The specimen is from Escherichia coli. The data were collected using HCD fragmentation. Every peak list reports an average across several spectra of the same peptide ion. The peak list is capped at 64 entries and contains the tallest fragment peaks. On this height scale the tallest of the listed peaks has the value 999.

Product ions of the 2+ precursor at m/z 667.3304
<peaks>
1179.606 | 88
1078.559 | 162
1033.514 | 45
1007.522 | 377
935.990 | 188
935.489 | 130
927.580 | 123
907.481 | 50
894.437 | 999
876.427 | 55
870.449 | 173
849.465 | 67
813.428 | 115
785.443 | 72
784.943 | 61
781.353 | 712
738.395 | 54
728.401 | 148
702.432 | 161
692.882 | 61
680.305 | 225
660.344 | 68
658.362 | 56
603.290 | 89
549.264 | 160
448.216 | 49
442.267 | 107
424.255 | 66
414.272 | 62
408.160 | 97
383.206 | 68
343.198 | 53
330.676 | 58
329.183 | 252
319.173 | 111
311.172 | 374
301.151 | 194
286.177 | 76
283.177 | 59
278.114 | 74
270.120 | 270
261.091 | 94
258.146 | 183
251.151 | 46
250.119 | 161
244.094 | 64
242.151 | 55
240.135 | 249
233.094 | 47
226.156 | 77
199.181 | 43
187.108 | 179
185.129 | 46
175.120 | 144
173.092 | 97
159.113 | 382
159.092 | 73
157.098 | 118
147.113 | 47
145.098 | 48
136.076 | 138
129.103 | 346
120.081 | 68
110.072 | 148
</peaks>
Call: SVNYGPLGYIHN
ID confidence: confident, 99%
Monoisotopic mass: 1332.6463 Da
Intensity explained: 19%
Bond coverage: 7 of 11
Organism: Escherichia coli
Order not shown by the fragments: S1-V2, P6-L7, G8-Y9, H11-N12
Fragment annotation:
<peaks>
1179.606 | 88 none
1078.559 | 162 none
1033.514 | 45 y9
1007.522 | 377 none
935.990 | 188 none
935.489 | 130 none
927.580 | 123 none
907.481 | 50 none
894.437 | 999 none
876.427 | 55 none
870.449 | 173 y8
849.465 | 67 none
813.428 | 115 y7
785.443 | 72 none
784.943 | 61 none
781.353 | 712 none
738.395 | 54 none
728.401 | 148 none
702.432 | 161 none
692.882 | 61 none
680.305 | 225 none
660.344 | 68 none
658.362 | 56 none
603.290 | 89 y5
549.264 | 160 none
448.216 | 49 none
442.267 | 107 none
424.255 | 66 none
414.272 | 62 none
408.160 | 97 none
383.206 | 68 y3
343.198 | 53 none
330.676 | 58 none
329.183 | 252 none
319.173 | 111 none
311.172 | 374 none
301.151 | 194 b3
286.177 | 76 none
283.177 | 59 none
278.114 | 74 none
270.120 | 270 y2
261.091 | 94 none
258.146 | 183 none
251.151 | 46 none
250.119 | 161 none
244.094 | 64 none
242.151 | 55 none
240.135 | 249 none
233.094 | 47 none
226.156 | 77 none
199.181 | 43 none
187.108 | 179 b2
185.129 | 46 none
175.120 | 144 none
173.092 | 97 none
159.113 | 382 a2
159.092 | 73 none
157.098 | 118 none
147.113 | 47 none
145.098 | 48 none
136.076 | 138 immonium Y
129.103 | 346 none
120.081 | 68 none
110.072 | 148 immonium H
</peaks>